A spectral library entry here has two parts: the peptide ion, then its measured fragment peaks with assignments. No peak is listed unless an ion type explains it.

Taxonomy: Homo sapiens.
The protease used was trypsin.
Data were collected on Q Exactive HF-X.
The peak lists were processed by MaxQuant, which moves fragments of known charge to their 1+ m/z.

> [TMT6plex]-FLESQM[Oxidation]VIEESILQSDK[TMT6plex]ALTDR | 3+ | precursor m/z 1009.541
```
101.071:10 "immonium Q"
120.081:45 "immonium F"
175.119:51 "y(1)+"
230.170:89 "whole tag"
377.238:21 "b(1)+"
490.322:15 "b(2)+"
619.365:28 "b(3)+"
834.457:26 "b(5)+"
917.493:16 "y(14)++"
932.573:100 "y(6)+"
981.491:43 "b(6)+"
1016.562:36 "b(7)-CH4SO+"
1080.561:18 "b(7)+"
1129.639:13 "b(8)-CH4SO+"
1134.637:16 "y(8)+"
1262.687:9 "y(9)+"
1375.771:38 "y(10)+"
1575.885:17 "y(12)+"
1833.966:11 "y(14)+"
1947.054:21 "y(15)+"
2586.377:12 "y(21)-CH4SO+"
2788.492:20 "b(21)-CH4SO+"
3026.611:52 "precursor+"
```
Estimated confidence: very strong, 99%

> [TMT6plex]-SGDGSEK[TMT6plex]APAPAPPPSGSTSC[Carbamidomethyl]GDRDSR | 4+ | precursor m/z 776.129
```
141.102:4 "int. AP-CO"
169.097:9 "int. AP"
175.119:9 "y(1)+"
195.113:3 "int. PP"
230.170:17 "whole tag"
262.151:100 "y(2)+"
266.150:4 "int. PAP"
272.135:3 "int. DR"
377.178:4 "y(3)+"
489.250:20 "b(3)+"
533.279:23 "y(4)+"
728.395:6 "b(11)++"
734.350:3 "a(6)+"
762.349:4 "b(6)+"
976.458:4 "b(26)+++"
1091.609:7 "a(7)+"
1119.604:38 "b(7)+"
1162.646:25 "a(8)+"
1172.634:3 "b(8)-H2O+"
1190.641:77 "b(8)+"
1287.694:12 "b(9)+"
1330.735:25 "a(10)+"
1340.722:3 "b(10)-H2O+"
1358.731:97 "b(10)+"
1364.550:8 "y(13)-NH3+"
1381.577:9 "y(13)+"
1461.604:18 "y(14)-NH3+"
1478.626:27 "y(14)+"
1498.826:30 "a(12)+"
1526.822:95 "b(12)+"
1558.658:19 "y(15)-NH3+"
1575.680:62 "y(15)+"
1743.769:34 "y(17)+"
1911.858:29 "y(19)+"
1982.899:4 "y(20)+"
2822.342:3 "b(25)-H2O+"
```
Estimated confidence: very strong, 99%

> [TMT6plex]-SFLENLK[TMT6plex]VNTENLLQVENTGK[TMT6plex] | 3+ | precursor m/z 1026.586
```
120.081:8 "immonium F"
230.170:50 "whole tag"
317.202:10 "b(1)+"
376.276:13 "y(1)+"
433.297:21 "y(2)+"
464.271:10 "b(2)+"
534.345:14 "y(3)+"
577.354:9 "b(3)+"
648.388:20 "y(4)+"
706.398:10 "b(4)+"
759.417:5 "y(5)-H2O+"
777.431:32 "y(5)+"
820.441:10 "b(5)+"
876.499:29 "y(6)+"
933.524:7 "b(6)+"
987.533:8 "y(7)-NH3+"
1004.558:21 "y(7)+"
1117.642:17 "y(8)+"
1230.723:4 "y(9)+"
1290.782:39 "b(7)+"
1344.769:4 "y(10)+"
1389.849:21 "b(8)+"
1503.894:22 "b(9)+"
1576.946:4 "a(10)+"
1604.943:13 "b(10)+"
1705.989:4 "a(11)+"
1733.987:29 "b(11)+"
1820.030:8 "a(12)+"
1831.005:12 "b(12)-NH3+"
1848.026:79 "b(12)+"
1933.118:15 "a(13)+"
1943.091:6 "b(13)-H2O+"
1961.112:53 "b(13)+"
2046.200:4 "a(14)+"
2056.174:6 "b(14)-H2O+"
2074.195:31 "b(14)+"
2185.229:4 "b(15)-NH3+"
2202.253:28 "b(15)+"
2372.358:5 "y(17)+"
2430.367:4 "b(17)+"
3077.754:100 "precursor+"
```
Estimated confidence: very strong, 99%